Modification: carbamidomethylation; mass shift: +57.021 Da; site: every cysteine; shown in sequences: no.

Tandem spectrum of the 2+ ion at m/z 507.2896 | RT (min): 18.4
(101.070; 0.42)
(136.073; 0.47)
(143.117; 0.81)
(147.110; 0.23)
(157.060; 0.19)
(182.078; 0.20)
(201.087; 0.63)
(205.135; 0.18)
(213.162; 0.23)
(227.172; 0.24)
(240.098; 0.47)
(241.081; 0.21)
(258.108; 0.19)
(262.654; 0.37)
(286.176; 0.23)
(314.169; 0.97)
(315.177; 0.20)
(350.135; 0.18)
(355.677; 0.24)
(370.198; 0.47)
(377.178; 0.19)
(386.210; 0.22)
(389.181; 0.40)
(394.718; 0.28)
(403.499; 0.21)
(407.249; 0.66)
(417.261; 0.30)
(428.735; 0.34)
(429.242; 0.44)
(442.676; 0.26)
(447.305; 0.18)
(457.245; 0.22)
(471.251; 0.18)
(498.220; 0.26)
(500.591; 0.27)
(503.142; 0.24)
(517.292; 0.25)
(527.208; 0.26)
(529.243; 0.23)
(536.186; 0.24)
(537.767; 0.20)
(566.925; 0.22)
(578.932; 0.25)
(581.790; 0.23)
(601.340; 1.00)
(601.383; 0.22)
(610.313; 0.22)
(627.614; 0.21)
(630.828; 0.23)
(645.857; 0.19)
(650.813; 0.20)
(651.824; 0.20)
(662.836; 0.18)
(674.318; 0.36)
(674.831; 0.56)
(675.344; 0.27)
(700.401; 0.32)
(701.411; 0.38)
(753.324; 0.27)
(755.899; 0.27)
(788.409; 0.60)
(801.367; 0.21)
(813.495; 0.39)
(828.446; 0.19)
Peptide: AELVGQLQR (confidence 0.90)
Formula: C43H76N14O14; Calculated monoisotopic mass: 1012.5665 Da; Mass error: -1.9 ppm; Intensity explained: 23%; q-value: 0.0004; From protein: Phospholysine phosphohistidine inorganic pyrophosphate phosphatase (LHPP, Q9H008); Protein positions: 62-70; Organism: Homo sapiens; Measured neutral mass: 1012.565 Da; Order taken from the database: A1-E2, G5-R9
Ions assigned: imm Q 101.070, b2 201.087, a3 286.176, b3 314.169, y7 2+ 407.249, y5 601.340, y6 700.401, y7 813.495

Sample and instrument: The sample was obtained from Homo sapiens. For digestion, trypsin was used. Which instrument? 6550 iFunnel Q-TOF LC/MS.